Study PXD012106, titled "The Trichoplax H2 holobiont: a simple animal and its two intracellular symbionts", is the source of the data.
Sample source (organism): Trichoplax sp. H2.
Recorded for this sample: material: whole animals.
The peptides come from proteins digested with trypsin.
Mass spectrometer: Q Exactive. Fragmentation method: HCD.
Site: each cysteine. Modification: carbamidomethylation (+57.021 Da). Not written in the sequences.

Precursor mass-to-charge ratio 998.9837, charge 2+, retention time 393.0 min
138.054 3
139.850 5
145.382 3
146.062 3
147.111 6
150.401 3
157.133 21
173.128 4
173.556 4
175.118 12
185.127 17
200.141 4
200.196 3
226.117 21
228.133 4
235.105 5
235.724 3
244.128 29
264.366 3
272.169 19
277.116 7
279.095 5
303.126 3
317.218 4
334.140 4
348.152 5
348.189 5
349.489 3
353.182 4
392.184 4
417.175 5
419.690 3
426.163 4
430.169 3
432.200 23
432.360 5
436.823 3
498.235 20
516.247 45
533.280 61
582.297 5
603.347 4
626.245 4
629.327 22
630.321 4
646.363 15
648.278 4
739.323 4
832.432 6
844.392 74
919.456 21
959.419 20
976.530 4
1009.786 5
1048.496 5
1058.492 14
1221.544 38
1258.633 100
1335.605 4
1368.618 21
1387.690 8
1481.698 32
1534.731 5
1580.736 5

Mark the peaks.
* 175.118 = y1
* 432.200 = y3
* 648.278 = y5
* 844.392 = y7
* 959.419 = y8
* 1058.492 = y9
* 1221.544 = y10
* 1368.618 = y11
* 1481.698 = y12
* 417.175 = b3
* 516.247 = b4
* 629.327 = b5
* 498.235 = b4-18
* 146.062 = a1
* 244.128 = internal DK

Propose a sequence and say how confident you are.
(+42.01)-MDKVLFYVDPVSEPCR, 98%

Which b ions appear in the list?
b3, b4 and b5.

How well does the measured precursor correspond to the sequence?
Calc. m/z 998.9790, error +4.7 ppm.

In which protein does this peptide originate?
glutathione transferase (TRIADDRAFT_38086, B3S535, Trichoplax adhaerens), residues 1 to 16.

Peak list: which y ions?
y1, y3, y5, y7, y8, y9, y10, y11 and y12.